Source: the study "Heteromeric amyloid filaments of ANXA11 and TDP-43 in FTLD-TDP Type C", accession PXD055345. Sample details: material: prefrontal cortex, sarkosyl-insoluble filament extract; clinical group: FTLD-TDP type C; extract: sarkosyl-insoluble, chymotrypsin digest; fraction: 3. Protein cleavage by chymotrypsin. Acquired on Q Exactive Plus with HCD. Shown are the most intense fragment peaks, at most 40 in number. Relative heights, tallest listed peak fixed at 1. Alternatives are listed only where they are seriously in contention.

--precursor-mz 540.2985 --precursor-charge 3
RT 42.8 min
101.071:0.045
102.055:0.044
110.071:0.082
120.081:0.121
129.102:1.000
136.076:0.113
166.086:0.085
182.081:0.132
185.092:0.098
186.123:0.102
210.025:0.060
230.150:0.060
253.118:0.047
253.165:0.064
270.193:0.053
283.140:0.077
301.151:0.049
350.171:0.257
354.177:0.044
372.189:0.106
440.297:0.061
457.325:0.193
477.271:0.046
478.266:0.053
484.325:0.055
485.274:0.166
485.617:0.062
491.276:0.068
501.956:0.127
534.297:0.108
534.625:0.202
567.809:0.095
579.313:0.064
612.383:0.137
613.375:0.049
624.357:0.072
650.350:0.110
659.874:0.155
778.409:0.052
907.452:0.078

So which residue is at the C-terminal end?
Phenylalanine, F.

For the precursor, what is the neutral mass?
Result 1617.874 Da; calc: (m/z − 1.00728) × 3.

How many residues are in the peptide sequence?
Residue count: 15.

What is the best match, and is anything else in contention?
DGKAIKVEQATKPSF
Assignment confidence: 99%
Also possible: none

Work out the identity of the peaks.
| m/z | ion |
|---|---|
| 350.171 | y3 |
| 534.625 | p-NH3^3 |
| 485.274 | b5 |
| 659.874 | y12^2 |
| 501.956 | y14^3 |
| 120.081 | immonium F |
| 650.350 | y6 |
| 534.297 | p-H2O^3 |
| 372.189 | b4 |
| 186.123 | internal-GK |
| 185.092 | internal-PS |
| 567.809 | y10^2 |
| 166.086 | y1 |
| 907.452 | y8 |
| 283.140 | b3-H2O |
| 624.357 | y11^2 |
| 579.313 | y5 |
| 230.150 | internal-TK |
| 478.266 | y4 |
| 778.409 | y7 |
| 301.151 | b3 |
| 253.118 | y2 |
| 101.071 | immonium Q |
| 102.055 | immonium E |
| 354.177 | b4-H2O |